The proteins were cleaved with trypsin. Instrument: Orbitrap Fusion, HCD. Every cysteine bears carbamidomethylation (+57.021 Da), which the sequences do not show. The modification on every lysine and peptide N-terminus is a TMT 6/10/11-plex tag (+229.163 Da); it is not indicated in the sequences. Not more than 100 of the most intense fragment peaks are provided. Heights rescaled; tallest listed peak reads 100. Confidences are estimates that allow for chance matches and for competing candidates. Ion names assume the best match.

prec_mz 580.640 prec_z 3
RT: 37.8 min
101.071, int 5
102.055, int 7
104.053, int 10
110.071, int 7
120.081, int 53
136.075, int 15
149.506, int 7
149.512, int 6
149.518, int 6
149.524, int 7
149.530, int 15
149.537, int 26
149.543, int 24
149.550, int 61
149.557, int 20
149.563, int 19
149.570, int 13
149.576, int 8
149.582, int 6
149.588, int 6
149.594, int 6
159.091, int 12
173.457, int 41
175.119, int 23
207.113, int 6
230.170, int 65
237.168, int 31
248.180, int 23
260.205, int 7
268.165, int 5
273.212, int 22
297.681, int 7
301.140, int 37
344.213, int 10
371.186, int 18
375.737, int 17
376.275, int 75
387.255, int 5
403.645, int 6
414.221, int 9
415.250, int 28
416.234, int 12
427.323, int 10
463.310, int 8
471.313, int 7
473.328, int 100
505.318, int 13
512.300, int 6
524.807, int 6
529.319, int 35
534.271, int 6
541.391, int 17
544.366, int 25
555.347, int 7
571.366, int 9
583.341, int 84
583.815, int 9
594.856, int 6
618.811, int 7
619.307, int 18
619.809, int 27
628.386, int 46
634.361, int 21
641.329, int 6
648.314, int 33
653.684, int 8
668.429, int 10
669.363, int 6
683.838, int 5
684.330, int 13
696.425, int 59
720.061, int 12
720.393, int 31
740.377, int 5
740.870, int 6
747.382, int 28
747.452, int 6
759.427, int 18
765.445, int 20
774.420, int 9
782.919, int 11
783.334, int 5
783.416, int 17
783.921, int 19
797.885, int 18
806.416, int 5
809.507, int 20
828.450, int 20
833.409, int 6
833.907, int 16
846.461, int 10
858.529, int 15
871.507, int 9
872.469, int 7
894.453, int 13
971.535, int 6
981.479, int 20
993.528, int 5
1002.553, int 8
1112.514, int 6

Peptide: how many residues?
The peptide is 13 residues long.

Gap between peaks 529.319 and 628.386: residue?
Here the gap is 99.067, a match for valine (V) with its residue mass of 99.068.

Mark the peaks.
175.119 = y1 | 534.271 = y4 | 648.314 = y5 | 747.382 = y6 | 894.453 = y7 | 981.479 = y8 | 1112.514 = y9 | 416.234 = b2 | 529.319 = b3 | 628.386 = b4 | 759.427 = b5 | 846.461 = b6 | 993.528 = b7 | 828.450 = b6-H2O | 273.212 = a1 | 102.055 = imm E | 104.053 = imm M | 120.081 = imm F | 230.170 = whole tag

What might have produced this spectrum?
ADLVMSFVNMVER, very high

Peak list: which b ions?
b2, b3, b4, b5, b6 and b7.